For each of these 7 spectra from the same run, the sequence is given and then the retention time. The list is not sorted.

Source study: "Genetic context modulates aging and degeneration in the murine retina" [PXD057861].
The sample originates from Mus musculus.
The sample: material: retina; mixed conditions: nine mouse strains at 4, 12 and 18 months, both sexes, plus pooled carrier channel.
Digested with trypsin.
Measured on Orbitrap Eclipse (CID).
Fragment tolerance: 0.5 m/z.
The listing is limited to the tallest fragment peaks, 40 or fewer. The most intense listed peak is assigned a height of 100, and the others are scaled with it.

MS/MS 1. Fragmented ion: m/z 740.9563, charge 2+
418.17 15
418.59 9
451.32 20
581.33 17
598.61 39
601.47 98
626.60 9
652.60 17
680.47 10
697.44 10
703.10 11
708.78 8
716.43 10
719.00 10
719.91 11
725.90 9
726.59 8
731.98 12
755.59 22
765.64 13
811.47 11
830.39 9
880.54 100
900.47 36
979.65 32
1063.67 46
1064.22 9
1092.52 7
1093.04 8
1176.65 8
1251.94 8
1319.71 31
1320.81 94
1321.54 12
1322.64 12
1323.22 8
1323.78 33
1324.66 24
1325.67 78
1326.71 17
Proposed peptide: (+304.21)-LYALDVLLTR
Match confidence: near certain
Peak labels: 418.17 b_1 | 581.33 b_2 | 601.47 y_5 | 652.60 b_3 | 716.43 y_6 | 731.98 parent-H2O^2 | 765.64 b_4 | 811.47 y_7-H2O | 880.54 b_5 | 900.47 y_8 | 979.65 b_6 | 1063.67 y_9 | 1092.52 b_7
tR = 127.3 min

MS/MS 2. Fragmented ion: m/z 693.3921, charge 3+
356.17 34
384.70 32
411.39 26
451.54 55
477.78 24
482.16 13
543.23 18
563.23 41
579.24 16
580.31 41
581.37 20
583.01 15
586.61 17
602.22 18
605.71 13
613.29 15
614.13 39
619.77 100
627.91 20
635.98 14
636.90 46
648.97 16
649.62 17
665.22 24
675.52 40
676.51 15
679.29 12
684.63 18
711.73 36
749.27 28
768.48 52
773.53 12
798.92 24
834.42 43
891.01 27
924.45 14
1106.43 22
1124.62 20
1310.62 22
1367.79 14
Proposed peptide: (+42.01)-AALLAVNSAASLWGPYK(+304.21)
Match confidence: near certain
Peak labels: 356.17 y_3^2 | 384.70 y_4^2 | 411.39 b_4 | 451.54 y_1 | 477.78 y_5^2 | 482.16 b_5 | 563.23 b_12^2 | 613.29 y_8^2 | 648.97 y_9^2 | 675.52 b_14-H2O^2 | 684.63 b_14^2 | 711.73 y_3 | 749.27 y_11^2 | 768.48 y_4 | 798.92 y_12^2 | 834.42 y_13^2 | 891.01 y_14^2 | 924.45 b_10 | 1124.62 b_12 | 1310.62 b_13 | 1367.79 b_14
tR = 152.8 min

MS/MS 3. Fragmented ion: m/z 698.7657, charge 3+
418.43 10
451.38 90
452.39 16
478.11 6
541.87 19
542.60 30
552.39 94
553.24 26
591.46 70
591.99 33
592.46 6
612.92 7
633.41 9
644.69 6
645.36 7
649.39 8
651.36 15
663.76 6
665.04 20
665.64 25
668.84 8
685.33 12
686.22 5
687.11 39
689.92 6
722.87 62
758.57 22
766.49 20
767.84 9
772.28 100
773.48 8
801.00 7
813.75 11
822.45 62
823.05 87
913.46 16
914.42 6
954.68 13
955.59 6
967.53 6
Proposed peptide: (+304.21)-ILLNPVQVFDVTK(+304.21)
Match confidence: near certain
Peak labels: 418.43 b_1 | 451.38 y_1 | 452.39 y_1 isotope | 541.87 b_7^2 | 552.39 y_2 | 553.24 y_2 isotope | 591.46 b_8^2 | 633.41 y_3-H2O | 651.36 y_3 | 665.04 b_9^2 | 668.84 y_9^2 | 722.87 b_10^2 | 758.57 b_4 | 766.49 y_4 | 772.28 b_11^2 | 813.75 b_12-H2O^2 | 822.45 b_12^2 | 913.46 y_5 | 914.42 y_5 isotope | 954.68 b_6 | 955.59 b_6 isotope
tR = 132.8 min

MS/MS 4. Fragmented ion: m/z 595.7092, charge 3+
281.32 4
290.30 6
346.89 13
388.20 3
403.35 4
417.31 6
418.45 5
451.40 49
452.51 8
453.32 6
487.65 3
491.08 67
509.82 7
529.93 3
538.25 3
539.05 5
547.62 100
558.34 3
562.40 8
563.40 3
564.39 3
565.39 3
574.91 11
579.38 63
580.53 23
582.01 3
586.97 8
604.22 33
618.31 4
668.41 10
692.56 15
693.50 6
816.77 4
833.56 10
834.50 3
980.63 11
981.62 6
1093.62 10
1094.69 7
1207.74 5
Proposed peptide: (+304.21)-ISLSQFLIQK(+304.21)
Match confidence: near certain
Peak labels: 290.30 y_2^2 | 346.89 y_3^2 | 403.35 y_4^2 | 417.31 b_5^2 | 451.40 y_1 | 452.51 y_1 isotope | 491.08 b_6^2 | 547.62 b_7^2 | 562.40 y_2-NH3 | 563.40 y_2-NH3 isotope | 579.38 y_2 | 580.53 y_2 isotope | 604.22 b_8^2 | 692.56 y_3 | 693.50 y_3 isotope | 833.56 b_5 | 834.50 b_5 isotope | 980.63 b_6 | 981.62 b_6 isotope | 1093.62 b_7 | 1094.69 b_7 isotope
tR = 118.0 min

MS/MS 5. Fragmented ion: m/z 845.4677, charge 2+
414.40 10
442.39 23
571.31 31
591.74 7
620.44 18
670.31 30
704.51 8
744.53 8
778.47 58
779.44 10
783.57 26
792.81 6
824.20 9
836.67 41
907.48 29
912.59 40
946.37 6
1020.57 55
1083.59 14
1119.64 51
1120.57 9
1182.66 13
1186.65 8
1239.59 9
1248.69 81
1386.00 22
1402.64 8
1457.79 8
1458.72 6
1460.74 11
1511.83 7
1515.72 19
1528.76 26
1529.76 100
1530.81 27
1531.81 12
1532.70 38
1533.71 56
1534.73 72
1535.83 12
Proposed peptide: (+304.21)-HEVLEGNVGYLR
Match confidence: near certain
Peak labels: 414.40 a_1 | 442.39 b_1 | 571.31 b_2 | 591.74 b_8^2 | 620.44 b_9^2 | 670.31 b_3 | 778.47 y_7 | 779.44 y_7 isotope | 783.57 b_4 | 836.67 parent-H2O^2 | 907.48 y_8 | 912.59 b_5 | 1020.57 y_9 | 1083.59 b_7 | 1119.64 y_10 | 1120.57 y_10 isotope | 1182.66 b_8 | 1239.59 b_9 | 1248.69 y_11 | 1402.64 b_10 | 1515.72 b_11
tR = 58.7 min

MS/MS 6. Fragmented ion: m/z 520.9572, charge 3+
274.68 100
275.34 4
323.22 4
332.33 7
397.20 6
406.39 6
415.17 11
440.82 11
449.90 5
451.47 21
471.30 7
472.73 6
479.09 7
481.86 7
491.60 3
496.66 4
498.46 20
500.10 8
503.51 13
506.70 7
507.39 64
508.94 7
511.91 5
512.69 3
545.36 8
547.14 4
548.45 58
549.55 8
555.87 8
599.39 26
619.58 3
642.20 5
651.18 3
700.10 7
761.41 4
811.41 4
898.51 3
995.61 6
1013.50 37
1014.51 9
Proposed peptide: (+304.21)-FFPDSDPK(+304.21)
Match confidence: near certain
Peak labels: 274.68 y_2^2 | 332.33 y_3^2 | 406.39 b_4^2 | 440.82 b_5-H2O^2 | 449.90 b_5^2 | 451.47 y_1 | 481.86 y_6^2 | 498.46 b_6-H2O^2 | 507.39 b_6^2 | 548.45 y_2 | 549.55 y_2 isotope | 599.39 b_2 | 811.41 b_4 | 898.51 b_5 | 995.61 b_6-H2O | 1013.50 b_6 | 1014.51 b_6 isotope
tR = 83.1 min

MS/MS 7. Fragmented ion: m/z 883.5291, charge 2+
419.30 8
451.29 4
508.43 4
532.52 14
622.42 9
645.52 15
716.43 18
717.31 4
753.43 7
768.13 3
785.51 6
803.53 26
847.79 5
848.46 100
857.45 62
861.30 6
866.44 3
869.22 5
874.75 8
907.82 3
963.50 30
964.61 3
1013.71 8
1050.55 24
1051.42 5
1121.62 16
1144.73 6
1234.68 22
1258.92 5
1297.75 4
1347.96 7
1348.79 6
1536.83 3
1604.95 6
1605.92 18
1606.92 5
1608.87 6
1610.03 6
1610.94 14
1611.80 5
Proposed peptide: (+304.21)-NILASPIMNGK(+304.21)
Match confidence: near certain
Peak labels: 419.30 b_1 | 451.29 y_1 | 508.43 y_2 | 532.52 b_2 | 622.42 y_3 | 645.52 b_3 | 716.43 b_4 | 717.31 b_4 isotope | 753.43 y_4 | 785.51 b_5-H2O | 803.53 b_5 | 866.44 y_5 | 874.75 parent-H2O^2 | 963.50 y_6 | 964.61 y_6 isotope | 1013.71 b_7 | 1050.55 y_7 | 1051.42 y_7 isotope | 1121.62 y_8 | 1144.73 b_8 | 1234.68 y_9 | 1258.92 b_9 | 1297.75 b_10-H2O | 1347.96 y_10 | 1348.79 y_10 isotope
tR = 91.9 min